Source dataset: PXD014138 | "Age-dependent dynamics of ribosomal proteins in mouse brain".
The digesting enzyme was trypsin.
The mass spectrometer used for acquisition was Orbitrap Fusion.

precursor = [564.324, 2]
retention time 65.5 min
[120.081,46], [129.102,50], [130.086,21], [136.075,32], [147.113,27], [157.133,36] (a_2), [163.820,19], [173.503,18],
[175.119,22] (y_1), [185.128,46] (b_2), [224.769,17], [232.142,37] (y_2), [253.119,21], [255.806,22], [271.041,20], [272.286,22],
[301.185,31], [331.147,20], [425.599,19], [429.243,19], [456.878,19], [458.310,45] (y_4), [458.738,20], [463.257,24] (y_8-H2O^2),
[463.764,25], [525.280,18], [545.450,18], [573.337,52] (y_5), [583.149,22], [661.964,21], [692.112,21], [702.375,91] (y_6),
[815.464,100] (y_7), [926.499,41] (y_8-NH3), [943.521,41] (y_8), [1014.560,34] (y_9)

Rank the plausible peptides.
LAQLEDLIGR, 99%